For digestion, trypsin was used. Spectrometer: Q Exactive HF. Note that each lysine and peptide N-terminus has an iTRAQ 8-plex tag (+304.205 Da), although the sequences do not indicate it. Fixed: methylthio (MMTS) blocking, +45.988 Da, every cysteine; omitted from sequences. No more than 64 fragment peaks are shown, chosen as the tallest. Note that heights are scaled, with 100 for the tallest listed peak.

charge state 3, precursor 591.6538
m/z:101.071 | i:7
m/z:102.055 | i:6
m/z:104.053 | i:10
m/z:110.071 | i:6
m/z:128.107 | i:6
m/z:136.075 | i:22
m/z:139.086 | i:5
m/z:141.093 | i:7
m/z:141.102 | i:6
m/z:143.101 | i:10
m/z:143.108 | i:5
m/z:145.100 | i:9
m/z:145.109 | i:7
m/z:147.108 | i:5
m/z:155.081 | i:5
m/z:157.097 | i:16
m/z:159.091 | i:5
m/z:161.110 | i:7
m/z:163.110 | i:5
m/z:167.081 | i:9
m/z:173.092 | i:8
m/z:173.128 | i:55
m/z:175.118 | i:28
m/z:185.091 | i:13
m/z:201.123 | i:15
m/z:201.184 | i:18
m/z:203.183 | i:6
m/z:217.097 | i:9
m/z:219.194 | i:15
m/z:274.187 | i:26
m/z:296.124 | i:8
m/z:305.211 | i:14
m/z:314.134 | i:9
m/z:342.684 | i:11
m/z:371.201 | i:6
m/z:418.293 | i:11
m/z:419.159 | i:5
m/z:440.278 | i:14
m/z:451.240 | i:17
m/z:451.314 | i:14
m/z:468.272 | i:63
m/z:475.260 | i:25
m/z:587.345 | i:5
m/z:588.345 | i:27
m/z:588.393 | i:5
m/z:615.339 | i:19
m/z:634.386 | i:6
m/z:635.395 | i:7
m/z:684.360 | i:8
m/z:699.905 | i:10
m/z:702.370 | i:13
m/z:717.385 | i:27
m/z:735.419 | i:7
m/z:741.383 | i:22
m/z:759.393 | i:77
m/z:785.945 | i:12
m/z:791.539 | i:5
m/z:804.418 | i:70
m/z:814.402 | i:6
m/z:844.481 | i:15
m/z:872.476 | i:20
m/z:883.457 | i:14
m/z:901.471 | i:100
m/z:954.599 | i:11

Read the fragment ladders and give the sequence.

The 3+ precursor at m/z 591.6538 corresponds to a neutral mass of 1771.940 Da.

y series, read from the C-terminus, starting from water plus a proton (19.018):
y1 175.118: +156.100 = R
y2 274.187: +99.069 = V
y4 475.260: +201.073 = perhaps N + S (order unknown)
y5 588.345: +113.085 = L/I
y6 717.385: +129.040 = E
y7 804.418: +87.033 = S
y8 901.471: +97.053 = P
Subtracting the last y ion from MH+: 871.48 = an unread stretch

b ions, from the N-terminus, starting at a proton (1.007):
b1 468.272: +467.265 = Y with the terminal +304.21
b2 615.339: +147.067 = F
b3 702.370: +87.031 = S
b4 759.393: +57.023 = G
b5 872.476: +113.083 = L/I

The steps fix YFSGLPSEL[201.073]VR, where a mass stands for residues that they leave open. Each L may be isoleucine.

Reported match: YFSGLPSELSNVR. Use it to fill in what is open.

The gap of 201.073 is SN, calculated 201.075.
The peptide's calculated mass is 1771.941 Da.

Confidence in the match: 0.99
Fragment annotation: {"Imm-E": 102.055, "Imm-Y": 136.075, "int. PS-CO": 157.097, "int. PS-H2O": 167.081, "int. LS-CO": 173.128, "y1": 175.118, "int. PS": 185.091, "int. LS": 201.123, "y2": 274.187, "int. PSE-H2O": 296.124, "tag ion": 305.211, "int. PSE": 314.134, "y3-NH3": 371.201, "a1": 440.278, "y8++": 451.240, "b1": 468.272, "y4": 475.260, "a2": 587.345, "y5": 588.345, "b2": 615.339, "b3-H2O": 684.360, "b3": 702.370, "y6": 717.385, "b4-H2O": 741.383, "b4": 759.393, "y7": 804.418, "a5": 844.481, "b5": 872.476, "y8-H2O": 883.457, "y8": 901.471}